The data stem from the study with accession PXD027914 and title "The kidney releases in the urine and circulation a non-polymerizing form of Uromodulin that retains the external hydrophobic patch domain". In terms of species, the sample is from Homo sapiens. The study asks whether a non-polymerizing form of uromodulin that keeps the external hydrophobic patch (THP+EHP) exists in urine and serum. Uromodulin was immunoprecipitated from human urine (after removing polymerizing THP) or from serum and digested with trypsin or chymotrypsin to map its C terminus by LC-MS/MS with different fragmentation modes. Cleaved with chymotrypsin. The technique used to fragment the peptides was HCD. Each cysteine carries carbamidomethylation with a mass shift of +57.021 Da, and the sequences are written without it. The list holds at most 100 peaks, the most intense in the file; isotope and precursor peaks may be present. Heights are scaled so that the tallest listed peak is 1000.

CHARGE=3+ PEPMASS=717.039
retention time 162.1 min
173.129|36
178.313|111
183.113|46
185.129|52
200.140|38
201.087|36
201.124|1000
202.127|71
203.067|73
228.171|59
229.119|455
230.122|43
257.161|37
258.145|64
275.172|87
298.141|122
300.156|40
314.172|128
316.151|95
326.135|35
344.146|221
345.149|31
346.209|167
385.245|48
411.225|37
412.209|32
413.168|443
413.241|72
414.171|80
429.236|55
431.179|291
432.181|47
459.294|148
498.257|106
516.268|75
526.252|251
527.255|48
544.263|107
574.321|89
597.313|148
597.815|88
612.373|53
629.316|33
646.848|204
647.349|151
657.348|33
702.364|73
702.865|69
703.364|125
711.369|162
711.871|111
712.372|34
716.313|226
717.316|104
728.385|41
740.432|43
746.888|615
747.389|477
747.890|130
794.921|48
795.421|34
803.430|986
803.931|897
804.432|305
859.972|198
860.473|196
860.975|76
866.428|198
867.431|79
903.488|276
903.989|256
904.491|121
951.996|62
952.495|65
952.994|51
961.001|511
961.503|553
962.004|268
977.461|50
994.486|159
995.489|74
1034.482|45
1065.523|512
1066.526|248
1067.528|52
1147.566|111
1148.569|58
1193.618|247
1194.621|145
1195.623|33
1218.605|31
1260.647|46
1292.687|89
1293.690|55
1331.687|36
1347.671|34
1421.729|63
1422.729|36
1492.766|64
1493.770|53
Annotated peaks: int(IA) = 185.129 | int(KA) = 200.140 | int(AE) = 201.087 | a2 = 201.124 | a2 isotope = 202.127 | int(DS) = 203.067 | int(VK) = 228.171 | b2 = 229.119 | b2 isotope = 230.122 | y2-H2O = 257.161 | y2-NH3 = 258.145 | y2 = 275.172 | int(AEV) = 300.156 | int(IAE) = 314.172 | a3 = 316.151 | b3-H2O = 326.135 | b3 = 344.146 | b3 isotope = 345.149 | y3 = 346.209 | int(SIIA) = 385.245 | b4-H2O = 413.168 | int(IAEV) = 413.241 | b4-H2O isotope = 414.171 | int(LDSI) = 429.236 | b4 = 431.179 | b4 isotope = 432.181 | y4 = 459.294 | a5 = 516.268 | b5-H2O = 526.252 | b5-H2O isotope = 527.255 | b5 = 544.263 | y5 = 574.321 | y10++ = 597.313 | y10++ isotope = 597.815 | y11++ = 646.848 | y11++ isotope = 647.349 | b6 = 657.348 | y12-H2O++ = 702.364 | y12-H2O++ isotope = 702.865 | y6 = 703.364 | y12++ = 711.369 | y12++ isotope = 711.871 | y12++ 2nd isotope = 712.372 | b7 = 728.385 | y13++ = 746.888 | y13++ isotope = 747.389 | y13++ 2nd isotope = 747.890 | y14-NH3++ = 794.921 | y14-NH3++ isotope = 795.421 | y14++ = 803.430 | y14++ isotope = 803.931 | y14++ 2nd isotope = 804.432 | y15++ = 859.972 | y15++ isotope = 860.473 | y15++ 2nd isotope = 860.975 | y7 = 866.428 | y7 isotope = 867.431 | y16++ = 903.488 | y16++ isotope = 903.989 | y16++ 2nd isotope = 904.491 | y17-H2O++ = 951.996 | y17-H2O++ isotope = 952.495 | y17-H2O++ 2nd isotope = 952.994 | y17++ = 961.001 | y17++ isotope = 961.503 | y17++ 2nd isotope = 962.004 | y8-NH3 = 977.461 | y8 = 994.486 | y8 isotope = 995.489 | y9 = 1065.523 | y9 isotope = 1066.526 | y9 2nd isotope = 1067.528 | y10 = 1193.618 | y10 isotope = 1194.621 | y10 2nd isotope = 1195.623 | y11 = 1292.687 | y11 isotope = 1293.690 | y12 = 1421.729 | y12 isotope = 1422.729 | y13 = 1492.766 | y13 isotope = 1493.770
Matches:
* DLDSIIAEVKAQYEDIAQK (99%)
Share of listed intensity explained: 91%
Taxon: Homo sapiens
Measured neutral mass: 2148.095 Da
Specificity: one end was not made by the enzyme
Stretches of unproven order: D1-L2, Q18-K19